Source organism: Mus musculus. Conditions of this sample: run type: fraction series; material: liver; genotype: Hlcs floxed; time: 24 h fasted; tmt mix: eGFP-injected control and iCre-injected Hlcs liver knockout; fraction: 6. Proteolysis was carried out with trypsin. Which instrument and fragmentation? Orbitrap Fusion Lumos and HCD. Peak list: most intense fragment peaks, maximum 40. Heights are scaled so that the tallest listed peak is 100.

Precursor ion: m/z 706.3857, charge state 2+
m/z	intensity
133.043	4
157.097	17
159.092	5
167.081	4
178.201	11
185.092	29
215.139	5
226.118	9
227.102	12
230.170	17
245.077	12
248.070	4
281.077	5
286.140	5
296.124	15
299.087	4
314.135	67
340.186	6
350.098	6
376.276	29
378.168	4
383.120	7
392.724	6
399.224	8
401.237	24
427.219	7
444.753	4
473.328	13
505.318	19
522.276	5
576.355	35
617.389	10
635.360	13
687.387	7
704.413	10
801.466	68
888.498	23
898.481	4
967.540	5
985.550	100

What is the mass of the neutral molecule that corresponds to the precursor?
By the relation M = (m/z − 1.00728) × 2, M is 1410.757 Da.

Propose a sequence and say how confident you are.
SPELPSPQAEK(+229.16)
Probability correct: 99%

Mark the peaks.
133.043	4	?
157.097	17	a2
159.092	5	?
167.081	4	b2-H2O
178.201	11	?
185.092	29	b2
215.139	5	?
226.118	9	internal PQ
227.102	12	internal PE
230.170	17	whole tag
245.077	12	?
248.070	4	?
281.077	5	?
286.140	5	a3
296.124	15	b3-H2O
299.087	4	?
314.135	67	b3
340.186	6	internal PEL
350.098	6	?
376.276	29	y1
378.168	4	?
383.120	7	?
392.724	6	y5-NH3 2+
399.224	8	a4
401.237	24	y5 2+
427.219	7	b4
444.753	4	y6 2+
473.328	13	?
505.318	19	y2
522.276	5	?
576.355	35	y3
617.389	10	?
635.360	13	?
687.387	7	y4-NH3
704.413	10	y4
801.466	68	y5
888.498	23	y6
898.481	4	?
967.540	5	y7-H2O
985.550	100	y7

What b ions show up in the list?
b2, b3 and b4.